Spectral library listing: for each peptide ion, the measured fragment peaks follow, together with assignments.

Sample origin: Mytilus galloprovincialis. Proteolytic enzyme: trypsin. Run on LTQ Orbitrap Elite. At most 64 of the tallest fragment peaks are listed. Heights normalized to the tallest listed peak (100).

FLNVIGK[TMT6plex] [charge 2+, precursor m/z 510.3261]
109.759	4	?
110.072	60	?
110.523	4	?
112.179	4	?
120.081	64	imm. F
132.054	5	?
132.244	4	?
136.076	23	?
141.102	10	?
158.814	4	?
169.097	7	?
169.895	4	?
175.119	10	?
181.231	5	?
183.565	5	?
186.124	19	?
196.555	5	?
204.656	6	?
208.214	5	?
228.134	8	?
230.170	47	tag ion
233.165	55	a2
248.181	7	?
251.248	65	?
255.145	6	?
255.261	64	?
257.256	100	?
259.275	72	?
261.160	21	b2
270.460	5	?
320.070	6	?
333.365	5	?
359.212	11	?
364.235	5	?
368.001	6	?
375.202	13	b3
376.278	27	y1
411.241	6	?
412.357	6	?
417.901	6	?
429.087	7	?
432.292	6	?
433.298	67	y2
441.412	6	?
446.931	7	?
458.282	12	?
474.446	6	?
526.616	7	?
546.383	80	y3
560.327	8	?
570.177	7	?
573.306	7	?
587.344	16	b5
638.501	8	?
638.964	6	?
674.311	7	?
699.203	7	?
728.835	8	?
759.490	15	y5
777.624	9	?
830.769	11	?
925.272	9	?
964.353	8	?
983.336	9	?
Match probability: 0.90

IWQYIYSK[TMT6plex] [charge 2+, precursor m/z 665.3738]
101.071	15	imm. Q
110.071	24	?
120.081	11	?
132.081	6	?
136.076	21	imm. Y
141.102	44	?
158.093	4	?
159.092	33	imm. W
170.060	7	?
175.119	11	?
187.086	11	?
188.160	6	?
204.113	6	?
204.134	4	?
225.207	6	?
230.170	70	tag ion
246.125	5	?
247.109	5	?
248.180	10	?
249.160	6	?
251.248	81	?
253.255	5	?
257.255	97	?
259.122	7	?
259.274	100	?
264.134	11	?
272.175	28	a2
274.120	4	?
277.156	4	?
292.129	10	?
298.117	8	?
300.171	22	b2
315.145	19	?
330.272	6	?
351.312	4	?
359.212	4	?
376.275	35	y1
424.231	4	?
428.229	11	b3
430.250	7	?
463.307	34	y2
473.294	5	?
487.308	4	?
501.286	27	?
539.340	5	?
591.292	4	b4
602.445	5	?
614.371	52	?
626.370	70	y3
638.341	6	?
709.376	9	?
715.528	5	?
726.397	5	?
727.454	41	?
739.455	34	y4
791.450	5	?
840.540	5	?
897.562	14	?
902.516	27	y5
1013.551	9	y6-NH3
1030.578	8	y6
1072.621	7	?
1135.595	10	?
1266.697	4	?
Match probability: 0.99

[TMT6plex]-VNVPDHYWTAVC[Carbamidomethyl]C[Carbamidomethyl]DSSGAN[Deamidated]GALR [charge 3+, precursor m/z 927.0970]
110.071	40	imm. H
133.042	4	imm. C(cam)
136.076	11	imm. Y
175.119	9	y1
213.086	3	internal PD
230.169	13	tag ion
236.066	2	?
251.247	14	?
255.260	9	?
257.255	12	?
259.275	20	?
317.175	5	?
322.152	4	?
329.238	3	b1
350.146	3	internal PDH
368.165	2	?
369.836	2	?
416.261	46	y4
443.281	14	b2
447.819	2	?
485.282	3	?
514.259	2	y5-NH3
514.355	11	a3
531.287	12	y5
542.349	28	b3
559.016	3	?
659.345	2	y7
729.353	2	y8-NH3
749.465	2	?
753.426	4	?
754.429	100	b5
833.408	14	y9
863.488	4	a6
882.757	2	?
890.477	2	?
891.487	24	b6
915.733	2	?
916.166	3	?
939.766	3	?
948.436	5	y10
1026.556	3	?
1036.865	2	?
1108.464	5	y11
1120.646	2	?
1200.145	3	?
1232.480	3	?
1268.493	20	y12
1270.057	3	?
1270.481	4	?
1273.725	3	?
1299.325	3	?
1367.551	13	?
1403.714	3	?
1438.590	18	y14
1480.469	3	?
1496.733	4	?
1508.244	3	?
1539.648	19	y15
1725.699	5	?
1726.725	12	?
1819.975	3	?
1907.412	3	?
1931.839	3	?
1981.118	4	?
Match probability: 0.99

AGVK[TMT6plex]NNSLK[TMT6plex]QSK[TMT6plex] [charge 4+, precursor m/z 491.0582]
101.070	3	a2
110.071	7	?
136.076	3	?
155.118	2	?
176.160	2	?
181.061	8	?
188.159	4	?
212.066	2	?
229.094	3	?
229.167	3	?
230.170	100	tag ion
248.181	7	?
253.241	50	?
255.250	3	?
255.261	90	?
259.275	69	?
313.243	9	?
330.271	19	?
349.306	3	?
358.228	2	?
375.292	6	?
376.276	21	y1
386.260	31	?
417.266	3	?
420.993	3	?
457.334	7	?
463.308	21	y2
472.308	13	?
486.325	3	?
500.302	3	?
514.354	21	?
544.326	2	?
557.397	4	a4
561.241	4	?
569.324	4	?
571.375	3	?
573.353	3	y3-H2O
574.341	6	y3-NH3
585.392	15	b4
591.367	23	y3
628.395	4	?
631.895	4	y7++
657.885	2	?
688.918	3	y8++
699.438	4	b5
791.495	8	?
792.500	13	?
904.586	5	?
905.586	11	?
948.626	10	y4
990.606	3	?
991.617	10	?
992.616	20	?
1061.702	8	y5
1105.649	8	?
1148.740	13	y6
1154.641	3	?
1157.654	4	?
1159.635	3	?
1160.655	3	?
1219.696	2	?
1220.696	7	?
1312.778	5	?
1578.968	5	?
Match probability: 0.99

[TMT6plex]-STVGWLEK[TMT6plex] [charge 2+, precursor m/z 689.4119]
110.071	22	?
120.081	5	?
136.076	6	?
181.109	3	?
186.153	4	?
188.160	5	?
189.087	3	?
193.098	2	?
230.170	63	tag ion
248.180	5	?
253.242	90	?
254.113	2	?
257.255	100	?
259.274	98	?
317.175	5	?
317.202	8	b1
330.271	2	?
343.255	2	?
351.312	3	?
355.161	5	?
373.172	3	?
376.276	21	y1
390.256	3	a2
418.249	12	b2
447.314	3	?
475.344	5	?
489.325	8	a3
505.319	8	y2
515.302	5	?
517.319	7	b3
574.340	12	b4
618.400	14	y3
631.436	4	?
633.413	3	?
646.346	3	?
658.362	3	?
732.427	14	a5
745.413	3	?
760.418	10	b5
784.943	2	?
804.481	5	y4
832.447	5	?
861.504	17	y5
873.505	5	b6
874.498	3	?
875.556	10	?
878.444	5	?
931.511	2	?
939.526	3	?
960.570	5	y6
991.525	7	?
1002.546	9	b7
1020.554	5	?
1061.613	3	y7
1063.542	2	?
1133.461	2	?
1143.212	2	?
1148.654	5	?
1156.969	3	?
1203.676	4	?
1205.680	3	?
1219.680	7	?
1220.688	45	?
1222.700	22	?
Match probability: 0.99